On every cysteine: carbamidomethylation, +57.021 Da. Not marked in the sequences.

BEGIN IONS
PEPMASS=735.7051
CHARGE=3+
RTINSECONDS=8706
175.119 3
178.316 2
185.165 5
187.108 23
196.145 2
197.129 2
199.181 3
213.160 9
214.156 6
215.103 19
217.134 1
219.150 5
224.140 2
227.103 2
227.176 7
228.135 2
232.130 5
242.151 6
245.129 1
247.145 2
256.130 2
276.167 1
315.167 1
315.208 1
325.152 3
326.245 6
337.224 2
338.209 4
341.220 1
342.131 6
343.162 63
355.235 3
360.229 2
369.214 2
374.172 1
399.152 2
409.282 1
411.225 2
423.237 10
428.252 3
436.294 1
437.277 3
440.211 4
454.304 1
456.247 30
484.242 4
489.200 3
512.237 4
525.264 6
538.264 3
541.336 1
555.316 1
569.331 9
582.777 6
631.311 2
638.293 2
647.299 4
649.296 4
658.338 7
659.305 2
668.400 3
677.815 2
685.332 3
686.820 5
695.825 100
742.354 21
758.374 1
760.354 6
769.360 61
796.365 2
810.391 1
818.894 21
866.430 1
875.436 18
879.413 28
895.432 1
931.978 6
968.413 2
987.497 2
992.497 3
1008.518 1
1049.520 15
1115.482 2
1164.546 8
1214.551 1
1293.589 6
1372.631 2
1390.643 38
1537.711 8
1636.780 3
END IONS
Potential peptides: {"DVQIIVFPEDGIHGFN[+0.9840]FTR": "99%"}
Calculated mass: 2204.0902 Da
Error: +1.5 ppm
Matched intensity: 91%
Bonds covered: 17 of 18
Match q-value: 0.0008
Order not shown by the fragments: D1-V2
Explained peaks: 175.12 = y_1+, 185.17 = int. IV-CO, 187.11 = a_2+, 199.18 = int. II-CO, 213.16 = int. IV, 214.16 = int. QI-CO, 215.10 = b_2+, 217.13 = int. FP-CO, 219.15 = int. VF-CO, 227.10 = int. PE, 227.18 = int. II, 228.14 = int. VQ, 242.15 = int. QI, 245.13 = int. FP, 247.15 = int. VF, 276.17 = y_2+, 315.17 = a_3+, 325.15 = b_3-H2O+, 326.25 = int. IIV, 341.22 = int. VQI, 342.13 = int. PED, 343.16 = b_3+, 355.24 = int. QII, 360.23 = int. IVF, 374.17 = int. FPE, 399.15 = int. PEDG, 423.24 = y_3+, 428.25 = a_4+, 440.21 = y_7++, 454.30 = int. VQII, 456.25 = b_4+, 489.20 = int. FPED, 512.24 = int. PEDGI, 525.26 = y_9++, 538.26 = y_4+, 541.34 = a_5+, 569.33 = b_5+, 582.78 = y_10++, 638.29 = y_11-H2O++, 647.30 = y_11++, 649.30 = int. PEDGIH, 668.40 = b_6+, 685.33 = y_5+, 686.82 = y_12-H2O++, 695.83 = y_12++, 742.35 = y_6+, 760.35 = y_13-H2O++, 769.36 = y_13++, 818.89 = y_14++, 866.43 = y_15-H2O++, 875.44 = y_15++, 879.41 = y_7+, 931.98 = y_16++, 987.50 = y_17-NH3++, 992.50 = y_8+, 1049.52 = y_9+, 1164.55 = y_10+, 1293.59 = y_11+, 1372.63 = y_12-H2O+, 1390.64 = y_12+, 1537.71 = y_13+, 1636.78 = y_14+

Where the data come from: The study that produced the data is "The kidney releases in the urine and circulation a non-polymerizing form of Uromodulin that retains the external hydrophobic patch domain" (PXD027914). Organism(s): Homo sapiens. Conditions of this sample: method: Orbitrap Fusion Lumos, trypsin digest, EThcD. The proteins were cleaved with trypsin. Fragmented by HCD.